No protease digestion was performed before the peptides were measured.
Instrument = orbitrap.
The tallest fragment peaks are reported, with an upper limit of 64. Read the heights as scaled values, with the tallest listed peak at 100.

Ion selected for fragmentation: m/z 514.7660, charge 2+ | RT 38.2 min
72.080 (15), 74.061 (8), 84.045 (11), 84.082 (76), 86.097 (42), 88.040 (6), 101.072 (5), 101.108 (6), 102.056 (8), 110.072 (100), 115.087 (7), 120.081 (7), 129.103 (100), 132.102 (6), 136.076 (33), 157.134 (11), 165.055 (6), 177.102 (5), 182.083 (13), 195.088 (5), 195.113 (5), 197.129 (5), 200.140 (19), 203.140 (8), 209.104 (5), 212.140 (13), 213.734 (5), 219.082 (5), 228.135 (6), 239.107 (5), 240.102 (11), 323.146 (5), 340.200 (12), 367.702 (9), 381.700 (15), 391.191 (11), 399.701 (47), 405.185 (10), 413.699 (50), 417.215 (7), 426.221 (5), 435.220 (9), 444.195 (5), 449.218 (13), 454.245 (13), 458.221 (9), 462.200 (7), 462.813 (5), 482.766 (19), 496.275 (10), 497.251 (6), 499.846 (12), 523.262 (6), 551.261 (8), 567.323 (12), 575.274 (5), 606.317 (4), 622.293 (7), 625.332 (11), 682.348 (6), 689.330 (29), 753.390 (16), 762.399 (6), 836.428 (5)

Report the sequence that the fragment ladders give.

The precursor m/z of 514.7660 at charge 2+ translates to a neutral mass of 1027.517 Da.

Reading from the C-terminal end, the y series starts at water plus a proton (19.018):
y1 132.102: +113.084 = L/I
y2 203.140: +71.038 = A
y3 340.200: +137.060 = H
y ion 454.245: +114.045 = tentatively N, or G + G
y ion 567.323: +113.078 = L/I
y ion 682.348: +115.025 = D
y ion 753.390: +71.042 = A
Beyond the last y ion, up to the whole peptide (MH+): 275.13 = a gap that could be F + Q, or K + M(+15.99)

From a start of one proton (1.007), the b ions read from the N-terminal end:
b ion 462.200: +461.193 = a gap (residues unknown)
b ion 689.330: +227.130 = a gap that could be A + R, or L/I + N, or Q + V
Between the last b ion and the whole peptide (MH+ - H2O): 321.18 = a gap (residues unknown)

These steps get as far as [275.13]ADL[114.045]HAL, leaving the gaps open. L is written for L/I.

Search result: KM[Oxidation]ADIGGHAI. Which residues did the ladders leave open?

The gap of 275.13 is KM[Oxidation], calculated 275.130.
The gap of 114.045 is GG, calculated 114.043.
Calculated mass 1027.512 Da; observed 1027.517 Da.

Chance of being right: 0.99
Interpreted peaks: 110.07 (immonium H), 84.08 (immonium K-17), 413.70 (b8^2), 86.10 (immonium L/I), 689.33 (b7), 482.77 (prec-64^2), 753.39 (y8), 212.14 (b2-64), 449.22 (b9^2), 454.25 (y5), 567.32 (y6), 340.20 (y3), 625.33 (b7-64), 405.19 (b8-17^2), 203.14 (y2), 462.20 (b4), 682.35 (y7), 88.04 (immonium D), 101.11 (a1), 228.14 (internal IGG), 132.10 (y1), 836.43 (y9-64), 444.20 (b4-18), 323.15 (internal GGHA)